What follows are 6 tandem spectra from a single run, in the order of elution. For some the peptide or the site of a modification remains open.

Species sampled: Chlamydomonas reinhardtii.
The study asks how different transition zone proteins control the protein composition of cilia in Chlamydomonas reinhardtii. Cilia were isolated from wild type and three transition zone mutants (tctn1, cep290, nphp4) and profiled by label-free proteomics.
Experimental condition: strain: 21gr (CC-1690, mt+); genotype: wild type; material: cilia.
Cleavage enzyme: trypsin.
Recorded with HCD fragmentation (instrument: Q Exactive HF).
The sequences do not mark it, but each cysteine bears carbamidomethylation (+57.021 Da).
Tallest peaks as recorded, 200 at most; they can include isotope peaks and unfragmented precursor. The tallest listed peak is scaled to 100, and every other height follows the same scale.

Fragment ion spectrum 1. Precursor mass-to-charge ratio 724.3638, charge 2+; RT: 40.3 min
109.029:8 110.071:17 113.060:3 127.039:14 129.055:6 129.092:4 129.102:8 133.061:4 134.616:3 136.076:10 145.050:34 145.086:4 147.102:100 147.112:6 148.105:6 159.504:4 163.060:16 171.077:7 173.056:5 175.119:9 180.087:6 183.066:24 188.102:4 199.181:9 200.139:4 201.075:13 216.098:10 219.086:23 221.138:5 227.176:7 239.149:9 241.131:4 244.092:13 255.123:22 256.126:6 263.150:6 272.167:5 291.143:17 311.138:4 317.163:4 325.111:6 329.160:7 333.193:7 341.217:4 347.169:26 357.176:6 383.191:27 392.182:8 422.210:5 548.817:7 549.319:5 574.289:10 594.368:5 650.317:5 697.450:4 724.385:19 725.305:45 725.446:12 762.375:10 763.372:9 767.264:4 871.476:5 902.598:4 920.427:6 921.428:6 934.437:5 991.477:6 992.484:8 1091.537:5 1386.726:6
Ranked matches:
1. DGALVASAASDNTVR isolated at M+1 | 0.85
Theoretical neutral mass: 1445.7110 Da; Explained intensity: 12%; Taxon: Chlamydomonas reinhardtii
Fragment ions: {"173.056": "b(2)", "175.119": "y(1)", "216.098": "a(3)", "244.092": "b(3)", "357.176": "b(4)", "762.375": "y(7)", "763.372": "y(7) M+1", "920.427": "y(9)", "921.428": "y(9) M+1", "991.477": "y(10)", "992.484": "y(10) M+1"}

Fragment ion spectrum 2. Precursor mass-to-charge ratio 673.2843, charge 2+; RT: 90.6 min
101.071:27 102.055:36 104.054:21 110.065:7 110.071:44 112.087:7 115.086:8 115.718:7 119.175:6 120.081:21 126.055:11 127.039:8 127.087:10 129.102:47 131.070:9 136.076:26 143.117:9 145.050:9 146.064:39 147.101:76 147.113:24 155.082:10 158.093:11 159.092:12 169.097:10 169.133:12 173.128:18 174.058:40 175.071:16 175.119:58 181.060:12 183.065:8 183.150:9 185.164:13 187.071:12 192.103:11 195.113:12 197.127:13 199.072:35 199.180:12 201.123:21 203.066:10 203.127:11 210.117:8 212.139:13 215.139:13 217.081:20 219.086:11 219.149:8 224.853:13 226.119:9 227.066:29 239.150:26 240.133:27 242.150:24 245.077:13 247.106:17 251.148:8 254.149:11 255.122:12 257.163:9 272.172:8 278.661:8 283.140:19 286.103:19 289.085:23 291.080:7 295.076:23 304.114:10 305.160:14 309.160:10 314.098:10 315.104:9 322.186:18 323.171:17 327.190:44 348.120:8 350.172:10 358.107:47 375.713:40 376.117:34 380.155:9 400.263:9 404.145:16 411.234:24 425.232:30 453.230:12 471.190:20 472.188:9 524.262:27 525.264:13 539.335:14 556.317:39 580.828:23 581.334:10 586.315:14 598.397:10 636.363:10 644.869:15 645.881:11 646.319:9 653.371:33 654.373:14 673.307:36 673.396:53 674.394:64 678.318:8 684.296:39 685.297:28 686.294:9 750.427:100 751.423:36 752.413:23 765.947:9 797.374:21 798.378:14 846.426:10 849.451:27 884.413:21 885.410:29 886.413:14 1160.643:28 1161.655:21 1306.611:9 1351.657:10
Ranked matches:
1. EDSESLCAMFR isolated at M+1 | 0.99
Theoretical neutral mass: 1343.5486 Da; Explained intensity: 20%; Taxon: Chlamydomonas reinhardtii
Fragment ions: {"102.055": "a(1)", "104.054": "imm M", "112.087": "imm R-NH3", "120.081": "imm F", "158.093": "y(1)-NH3", "175.119": "y(1)", "217.081": "a(2)", "227.066": "b(2)-H2O", "245.077": "b(2)", "304.114": "a(3)", "305.160": "y(2)-NH3", "314.098": "b(3)-H2O", "322.186": "y(2)", "453.230": "y(3)", "524.262": "y(4)", "525.264": "y(4) M+1", "684.296": "y(5)", "685.297": "y(5) M+1", "686.294": "y(5) M+2", "797.374": "y(6)", "798.378": "y(6) M+1", "884.413": "y(7)", "885.410": "y(7) M+1", "886.413": "y(7) M+2"}

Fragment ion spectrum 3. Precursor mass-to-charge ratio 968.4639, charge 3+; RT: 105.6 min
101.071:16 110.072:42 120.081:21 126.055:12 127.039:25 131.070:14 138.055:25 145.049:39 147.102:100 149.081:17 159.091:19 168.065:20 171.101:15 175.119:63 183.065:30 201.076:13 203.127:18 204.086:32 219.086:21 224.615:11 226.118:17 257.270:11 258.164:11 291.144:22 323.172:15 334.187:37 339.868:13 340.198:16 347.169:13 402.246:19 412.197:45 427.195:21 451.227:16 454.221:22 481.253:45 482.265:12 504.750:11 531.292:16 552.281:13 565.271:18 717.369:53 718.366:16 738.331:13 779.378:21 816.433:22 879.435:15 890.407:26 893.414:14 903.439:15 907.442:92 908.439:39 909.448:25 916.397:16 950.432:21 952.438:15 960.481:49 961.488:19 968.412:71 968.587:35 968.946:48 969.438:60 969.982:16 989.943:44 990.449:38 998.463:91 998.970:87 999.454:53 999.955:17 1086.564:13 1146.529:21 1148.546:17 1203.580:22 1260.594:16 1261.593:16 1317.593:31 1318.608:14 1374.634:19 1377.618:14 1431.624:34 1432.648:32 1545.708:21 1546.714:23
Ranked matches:
1. PVHFPSNQPPQQNGGGGGGEGSVWENLR isolated at M+1 | 0.99
Theoretical neutral mass: 2901.3543 Da; Explained intensity: 52%; Taxon: Chlamydomonas reinhardtii
Fragment ions: {"101.071": "imm Q", "110.072": "imm H", "120.081": "imm F", "159.091": "imm W", "175.119": "y(1)", "226.118": "internal QP", "323.172": "internal QPP", "334.187": "b(3)", "402.246": "y(3)", "427.195": "internal PSNQ", "451.227": "internal QPPQ", "454.221": "b(8)++", "481.253": "b(4)", "531.292": "y(4)", "565.271": "y(10)-NH3++", "717.369": "y(5)", "718.366": "y(5) M+1", "779.378": "b(7)", "816.433": "y(6)", "890.407": "b(8)-NH3", "907.442": "b(8)", "908.439": "b(8) M+1", "909.448": "b(8) M+2", "960.481": "y(8)", "961.488": "y(8) M+1", "989.943": "y(20)-NH3++", "990.449": "y(20)-NH3++ M+1", "998.463": "y(20)++", "998.970": "y(20)++ M+1", "1203.580": "y(11)", "1260.594": "y(12)", "1261.593": "y(12) M+1", "1317.593": "y(13)", "1318.608": "y(13) M+1", "1374.634": "y(14)", "1545.708": "y(16)", "1546.714": "y(16) M+1"}

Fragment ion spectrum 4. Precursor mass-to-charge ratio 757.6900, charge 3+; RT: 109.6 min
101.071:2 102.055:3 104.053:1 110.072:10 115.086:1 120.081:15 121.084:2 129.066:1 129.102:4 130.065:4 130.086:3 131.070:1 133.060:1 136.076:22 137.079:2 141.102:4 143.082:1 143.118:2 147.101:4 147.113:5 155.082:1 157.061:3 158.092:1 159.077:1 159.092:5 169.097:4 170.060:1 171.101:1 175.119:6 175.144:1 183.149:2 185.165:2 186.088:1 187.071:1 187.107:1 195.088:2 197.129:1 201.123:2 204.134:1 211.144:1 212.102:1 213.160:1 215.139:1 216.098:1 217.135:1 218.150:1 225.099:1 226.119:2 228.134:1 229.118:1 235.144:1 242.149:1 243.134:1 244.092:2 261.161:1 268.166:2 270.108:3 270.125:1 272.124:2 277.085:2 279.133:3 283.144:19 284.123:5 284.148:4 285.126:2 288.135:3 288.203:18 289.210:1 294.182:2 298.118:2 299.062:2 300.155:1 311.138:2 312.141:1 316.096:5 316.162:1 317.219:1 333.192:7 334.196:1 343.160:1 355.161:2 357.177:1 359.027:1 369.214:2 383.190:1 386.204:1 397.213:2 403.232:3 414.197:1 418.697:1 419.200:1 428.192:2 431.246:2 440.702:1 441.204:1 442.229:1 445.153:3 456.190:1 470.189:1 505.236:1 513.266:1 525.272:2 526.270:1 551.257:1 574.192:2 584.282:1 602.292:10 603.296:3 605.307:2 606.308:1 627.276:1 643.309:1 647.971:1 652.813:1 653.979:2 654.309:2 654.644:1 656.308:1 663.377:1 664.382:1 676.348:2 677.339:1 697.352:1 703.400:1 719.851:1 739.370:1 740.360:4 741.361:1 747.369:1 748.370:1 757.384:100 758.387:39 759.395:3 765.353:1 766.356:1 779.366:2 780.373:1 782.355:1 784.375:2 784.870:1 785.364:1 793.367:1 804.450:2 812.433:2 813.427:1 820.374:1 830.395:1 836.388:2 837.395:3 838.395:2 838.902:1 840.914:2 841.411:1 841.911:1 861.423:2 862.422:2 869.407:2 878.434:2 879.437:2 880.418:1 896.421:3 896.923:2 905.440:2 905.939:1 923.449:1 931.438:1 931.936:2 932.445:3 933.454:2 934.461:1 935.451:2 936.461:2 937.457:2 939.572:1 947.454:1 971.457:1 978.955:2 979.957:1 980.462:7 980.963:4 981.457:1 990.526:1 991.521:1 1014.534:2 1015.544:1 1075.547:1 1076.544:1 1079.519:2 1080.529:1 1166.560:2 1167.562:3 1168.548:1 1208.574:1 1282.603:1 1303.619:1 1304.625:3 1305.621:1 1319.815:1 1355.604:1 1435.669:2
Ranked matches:
1. YFPADIQ(+0.98)MHSFANAASSHFK isolated at M+1 | 0.80
2. YFPADIQMHSFANAASSHFK isolated at M+2 | 0.05
Taxon: Chlamydomonas reinhardtii
Fragment ions under the best match: {"104.053": "imm M", "110.072": "imm H", "120.081": "imm F", "121.084": "imm F M+1", "129.102": "y(1)-H2O", "130.086": "y(1)-NH3", "136.076": "imm Y", "137.079": "imm Y M+1", "147.113": "y(1)", "283.144": "a(2)", "284.123": "internal PAD", "284.148": "a(2) M+1", "285.126": "internal PAD M+1", "294.182": "y(2)", "300.155": "internal ADI", "311.138": "b(2)", "312.141": "b(2) M+1", "431.246": "y(3)", "605.307": "y(5)", "606.308": "y(5) M+1", "643.309": "y(12)-H2O++", "676.348": "y(6)", "747.369": "y(7)", "748.370": "y(7) M+1", "782.355": "y(14)++", "830.395": "y(15)-NH3++", "836.388": "b(7)", "837.395": "b(7) M+1", "838.395": "b(7) M+2", "861.423": "y(8)", "862.422": "y(8) M+1", "896.421": "y(16)++", "896.923": "y(16)++ M+1", "931.936": "y(17)++", "932.445": "y(9)", "933.454": "y(9) M+1", "934.461": "y(9) M+2", "971.457": "y(18)-H2O++", "980.462": "y(18)++", "980.963": "y(18)++ M+1", "981.457": "y(18)++ M+2", "1079.519": "y(10)", "1080.529": "y(10) M+1", "1166.560": "y(11)", "1167.562": "y(11) M+1", "1303.619": "y(12)", "1304.625": "y(12) M+1", "1305.621": "y(12) M+2"}

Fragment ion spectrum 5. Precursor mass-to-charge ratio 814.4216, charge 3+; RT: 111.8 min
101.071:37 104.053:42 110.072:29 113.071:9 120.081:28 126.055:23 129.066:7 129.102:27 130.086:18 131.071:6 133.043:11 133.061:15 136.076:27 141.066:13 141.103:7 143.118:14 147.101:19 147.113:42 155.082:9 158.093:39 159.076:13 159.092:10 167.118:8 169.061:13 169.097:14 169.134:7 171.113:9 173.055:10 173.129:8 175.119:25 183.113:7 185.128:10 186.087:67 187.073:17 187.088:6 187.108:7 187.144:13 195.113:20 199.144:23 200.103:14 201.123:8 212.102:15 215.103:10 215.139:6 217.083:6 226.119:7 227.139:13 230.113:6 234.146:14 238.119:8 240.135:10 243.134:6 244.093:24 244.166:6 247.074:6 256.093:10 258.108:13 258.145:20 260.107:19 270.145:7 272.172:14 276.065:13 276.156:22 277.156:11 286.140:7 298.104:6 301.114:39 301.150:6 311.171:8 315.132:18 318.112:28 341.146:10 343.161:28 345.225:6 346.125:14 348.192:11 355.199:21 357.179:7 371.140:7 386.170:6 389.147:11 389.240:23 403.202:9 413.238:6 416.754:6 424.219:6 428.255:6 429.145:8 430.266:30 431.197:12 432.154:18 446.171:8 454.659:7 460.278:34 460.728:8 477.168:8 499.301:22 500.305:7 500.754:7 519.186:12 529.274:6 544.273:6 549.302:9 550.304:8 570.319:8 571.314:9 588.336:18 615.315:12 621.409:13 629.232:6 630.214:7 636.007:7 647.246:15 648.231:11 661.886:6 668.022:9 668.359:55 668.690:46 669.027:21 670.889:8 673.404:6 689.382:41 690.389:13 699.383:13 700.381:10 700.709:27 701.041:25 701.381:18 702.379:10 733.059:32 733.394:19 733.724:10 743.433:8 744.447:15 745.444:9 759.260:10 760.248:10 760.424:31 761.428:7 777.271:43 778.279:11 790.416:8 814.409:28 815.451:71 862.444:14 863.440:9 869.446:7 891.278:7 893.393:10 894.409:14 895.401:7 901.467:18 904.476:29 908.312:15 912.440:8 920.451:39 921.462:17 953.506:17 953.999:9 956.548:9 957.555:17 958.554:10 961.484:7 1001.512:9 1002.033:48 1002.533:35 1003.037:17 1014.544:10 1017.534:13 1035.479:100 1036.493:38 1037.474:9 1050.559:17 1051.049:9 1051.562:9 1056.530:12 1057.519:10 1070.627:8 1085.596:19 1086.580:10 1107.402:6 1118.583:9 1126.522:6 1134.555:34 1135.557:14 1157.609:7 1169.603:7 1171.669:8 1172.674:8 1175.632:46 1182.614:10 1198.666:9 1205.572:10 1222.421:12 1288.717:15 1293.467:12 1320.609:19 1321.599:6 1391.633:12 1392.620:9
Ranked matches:
1. DGAPPPPAASPGAALLGHYAEPGLGR isolated at M+2 | 0.90
Theoretical neutral mass: 2438.2343 Da; Explained intensity: 12%; Taxon: Chlamydomonas reinhardtii
Fragment ions: {"110.072": "imm H", "136.076": "imm Y", "158.093": "y(1)-NH3", "173.055": "b(2)", "175.119": "y(1)", "244.093": "b(3)", "341.146": "b(4)", "345.225": "y(3)", "499.301": "y(5)", "500.305": "y(5) M+1", "668.359": "y(13)-H2O++", "699.383": "y(7)", "700.381": "y(7) M+1", "701.381": "y(7) M+2", "702.379": "y(7) M+3", "862.444": "y(8)", "863.440": "y(8) M+1", "904.476": "y(19)++", "1056.530": "y(10)", "1169.603": "y(11)"}

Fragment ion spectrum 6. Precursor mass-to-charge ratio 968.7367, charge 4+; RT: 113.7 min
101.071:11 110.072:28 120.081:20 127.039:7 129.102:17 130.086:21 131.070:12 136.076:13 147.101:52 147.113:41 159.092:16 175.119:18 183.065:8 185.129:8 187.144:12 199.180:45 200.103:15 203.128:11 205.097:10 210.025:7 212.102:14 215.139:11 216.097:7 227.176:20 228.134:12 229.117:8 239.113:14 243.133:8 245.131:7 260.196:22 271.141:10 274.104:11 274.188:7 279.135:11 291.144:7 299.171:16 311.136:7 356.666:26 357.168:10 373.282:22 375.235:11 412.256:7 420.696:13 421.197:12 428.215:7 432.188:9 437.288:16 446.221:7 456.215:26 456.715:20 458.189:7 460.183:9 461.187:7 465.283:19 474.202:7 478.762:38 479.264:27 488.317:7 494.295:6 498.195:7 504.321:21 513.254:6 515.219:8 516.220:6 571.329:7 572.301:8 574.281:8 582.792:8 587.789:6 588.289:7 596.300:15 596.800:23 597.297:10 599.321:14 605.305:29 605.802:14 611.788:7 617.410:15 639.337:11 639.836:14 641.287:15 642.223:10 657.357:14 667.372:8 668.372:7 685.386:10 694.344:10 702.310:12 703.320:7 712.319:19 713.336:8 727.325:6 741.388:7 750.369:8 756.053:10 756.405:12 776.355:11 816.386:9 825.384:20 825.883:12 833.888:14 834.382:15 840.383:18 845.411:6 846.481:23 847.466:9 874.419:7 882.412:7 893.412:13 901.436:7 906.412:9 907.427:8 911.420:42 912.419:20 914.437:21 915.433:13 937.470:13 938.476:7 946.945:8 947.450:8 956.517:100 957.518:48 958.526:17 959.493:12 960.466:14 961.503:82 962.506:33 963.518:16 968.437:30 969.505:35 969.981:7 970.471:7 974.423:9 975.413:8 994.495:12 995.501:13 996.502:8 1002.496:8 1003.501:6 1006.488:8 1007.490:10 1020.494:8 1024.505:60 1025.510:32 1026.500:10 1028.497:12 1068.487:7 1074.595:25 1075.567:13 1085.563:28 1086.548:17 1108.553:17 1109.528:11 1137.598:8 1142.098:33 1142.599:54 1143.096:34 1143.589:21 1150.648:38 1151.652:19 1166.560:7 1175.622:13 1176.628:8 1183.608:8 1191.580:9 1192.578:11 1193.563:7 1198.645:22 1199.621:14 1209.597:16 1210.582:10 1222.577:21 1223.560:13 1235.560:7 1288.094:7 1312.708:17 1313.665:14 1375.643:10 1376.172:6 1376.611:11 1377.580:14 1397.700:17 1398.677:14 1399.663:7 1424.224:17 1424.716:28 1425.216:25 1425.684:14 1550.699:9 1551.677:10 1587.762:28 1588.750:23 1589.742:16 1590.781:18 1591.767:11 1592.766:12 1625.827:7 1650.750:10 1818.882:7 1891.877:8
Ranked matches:
1. HTDSSLAQALPPPDTTHVTFEPSSGVLEPNQELTVR isolated at M+1 | 0.90
Theoretical neutral mass: 3869.9072 Da; Explained intensity: 27%; Taxon: Chlamydomonas reinhardtii
Fragment ions: {"101.071": "imm Q", "110.072": "imm H", "120.081": "imm F", "175.119": "y(1)", "239.113": "b(2)", "271.141": "internal AQA", "274.188": "y(2)", "356.666": "b(7)++", "357.168": "b(7)++ M+1", "375.235": "y(3)", "420.696": "b(8)++", "421.197": "b(8)++ M+1", "428.215": "internal PSSGV", "456.215": "b(9)++", "456.715": "b(9)++ M+1", "478.762": "y(8)++", "479.264": "y(8)++ M+1", "488.317": "y(4)", "641.287": "b(6)", "712.319": "b(7)", "840.383": "b(8)", "893.412": "b(9)-H2O", "911.420": "b(9)", "912.419": "b(9) M+1", "956.517": "y(8)", "957.518": "y(8) M+1", "958.526": "y(8) M+2", "1006.488": "b(10)-H2O", "1007.490": "b(10)-NH3", "1024.505": "b(10)", "1025.510": "b(10) M+1", "1085.563": "y(9)", "1198.645": "y(10)", "1424.224": "y(26)++", "1424.716": "y(26)++ M+1", "1425.216": "y(26)++ M+2"}